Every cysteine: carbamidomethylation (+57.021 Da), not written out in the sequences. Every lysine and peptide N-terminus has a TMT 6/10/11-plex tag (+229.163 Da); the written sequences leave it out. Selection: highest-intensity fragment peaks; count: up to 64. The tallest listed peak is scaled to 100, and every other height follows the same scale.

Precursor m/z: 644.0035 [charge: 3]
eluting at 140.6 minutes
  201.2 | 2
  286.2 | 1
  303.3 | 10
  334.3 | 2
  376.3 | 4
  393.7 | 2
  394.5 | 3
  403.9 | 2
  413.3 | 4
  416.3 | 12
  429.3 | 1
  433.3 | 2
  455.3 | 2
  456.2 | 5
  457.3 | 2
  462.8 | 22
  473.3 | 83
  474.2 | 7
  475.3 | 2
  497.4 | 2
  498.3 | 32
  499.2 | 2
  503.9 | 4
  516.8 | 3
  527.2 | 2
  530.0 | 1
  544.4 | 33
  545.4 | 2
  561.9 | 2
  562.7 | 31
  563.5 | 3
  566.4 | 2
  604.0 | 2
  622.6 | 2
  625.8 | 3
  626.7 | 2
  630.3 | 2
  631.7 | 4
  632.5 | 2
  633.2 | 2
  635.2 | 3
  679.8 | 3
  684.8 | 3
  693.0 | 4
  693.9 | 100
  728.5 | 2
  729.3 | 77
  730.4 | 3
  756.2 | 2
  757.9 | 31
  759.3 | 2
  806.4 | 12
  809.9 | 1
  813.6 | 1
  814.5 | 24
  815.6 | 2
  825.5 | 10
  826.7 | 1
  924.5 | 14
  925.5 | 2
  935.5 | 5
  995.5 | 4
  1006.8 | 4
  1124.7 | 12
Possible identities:
  YTAEMVAEYVAGLQR (99%)
Share of listed intensity explained: 85%
Neutral mass: 1928.989 Da
Order not shown by the fragments: Y1-M5, Y9-V10, Q14-R15
Fragment ions:
  201.2 | 2 (?)
  286.2 | 1 (?)
  303.3 | 10 (y2)
  334.3 | 2 (?)
  376.3 | 4 (?)
  393.7 | 2 (?)
  394.5 | 3 (?)
  403.9 | 2 (?)
  413.3 | 4 (?)
  416.3 | 12 (y3)
  429.3 | 1 (?)
  433.3 | 2 (?)
  455.3 | 2 (?)
  456.2 | 5 (y4-17)
  457.3 | 2 (?)
  462.8 | 22 (b6(2+))
  473.3 | 83 (y4)
  474.2 | 7 (y4 13C)
  475.3 | 2 (?)
  497.4 | 2 (?)
  498.3 | 32 (b7(2+))
  499.2 | 2 (?)
  503.9 | 4 (y9(2+))
  516.8 | 3 (?)
  527.2 | 2 (?)
  530.0 | 1 (?)
  544.4 | 33 (y5)
  545.4 | 2 (y5 13C)
  561.9 | 2 (?)
  562.7 | 31 (b8(2+))
  563.5 | 3 (?)
  566.4 | 2 (?)
  604.0 | 2 (?)
  622.6 | 2 (?)
  625.8 | 3 (?)
  626.7 | 2 (?)
  630.3 | 2 (?)
  631.7 | 4 (?)
  632.5 | 2 (?)
  633.2 | 2 (?)
  635.2 | 3 (?)
  679.8 | 3 (?)
  684.8 | 3 (?)
  693.0 | 4 (?)
  693.9 | 100 (b10(2+))
  728.5 | 2 (?)
  729.3 | 77 (b11(2+))
  730.4 | 3 (?)
  756.2 | 2 (?)
  757.9 | 31 (b12(2+))
  759.3 | 2 (?)
  806.4 | 12 (y7)
  809.9 | 1 (?)
  813.6 | 1 (?)
  814.5 | 24 (b13(2+))
  815.6 | 2 (?)
  825.5 | 10 (b5)
  826.7 | 1 (?)
  924.5 | 14 (b6)
  925.5 | 2 (b6 13C)
  935.5 | 5 (y8)
  995.5 | 4 (b7)
  1006.8 | 4 (?)
  1124.7 | 12 (b8)

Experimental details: Organism of origin: Paratrimastix pyriformis. Sample conditions: material: cells; tmt channels: differential centrifugation subcellular fractions (LOPIT). Digestion: trypsin. The peptide ions were fragmented by CID; the mass spectrometer was Orbitrap Fusion. Fragment m/z values are accurate only to about 0.5.